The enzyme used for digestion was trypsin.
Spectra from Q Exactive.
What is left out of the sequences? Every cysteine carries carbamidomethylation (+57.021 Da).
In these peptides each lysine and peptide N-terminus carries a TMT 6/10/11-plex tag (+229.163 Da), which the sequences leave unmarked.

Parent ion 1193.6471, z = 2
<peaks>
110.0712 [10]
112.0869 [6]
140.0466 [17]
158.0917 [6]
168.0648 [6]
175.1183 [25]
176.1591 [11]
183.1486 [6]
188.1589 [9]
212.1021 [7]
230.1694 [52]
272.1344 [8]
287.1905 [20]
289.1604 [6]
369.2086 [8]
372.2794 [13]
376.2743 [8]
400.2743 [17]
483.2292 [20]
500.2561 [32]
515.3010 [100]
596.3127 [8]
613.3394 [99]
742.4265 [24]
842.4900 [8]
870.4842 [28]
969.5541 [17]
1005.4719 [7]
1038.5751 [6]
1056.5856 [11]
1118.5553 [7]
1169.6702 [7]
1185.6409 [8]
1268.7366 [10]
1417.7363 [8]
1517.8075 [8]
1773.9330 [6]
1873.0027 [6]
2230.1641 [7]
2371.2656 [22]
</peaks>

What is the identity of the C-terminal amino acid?
That is arginine (R).

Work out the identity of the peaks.
175.1183 (y1 +R), 289.1604 (y2 +N), 500.2561 (y4 +PN), 613.3394 (y5 +L), 1005.4719 (y8 +NYD), 1118.5553 (y9 +I), 1417.7363 (y12 +SLV), 287.1905 (b1 +G), 400.2743 (b2 +L), 515.3010 (b3 +D), 742.4265 (b5 +VQ), 870.4842 (b6 +Q), 969.5541 (b7 +V), 1056.5856 (b8 +S), 1169.6702 (b9 +L), 1268.7366 (b10 +V), 158.0917 (y1-NH3), 272.1344 (y2-NH3), 483.2292 (y4-NH3), 596.3127 (y5-NH3), 1038.5751 (b8-H2O), 372.2794 (a2), 842.4900 (a6), 212.1021 (internal PN), 112.0869 (R-NH3 immonium), 230.1694 (cleaved tag)

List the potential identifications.
- GLDVQQVSLVINYDLPNNR (0.99)

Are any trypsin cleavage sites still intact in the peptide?
It has none.

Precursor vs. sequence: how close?
The mass error is -2.5 ppm, as the calculated m/z is 1193.6500.

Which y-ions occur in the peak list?
y1, y2, y4, y5, y8, y9 and y12.

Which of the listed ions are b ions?
b1, b2, b3, b5, b6, b7, b8, b9 and b10.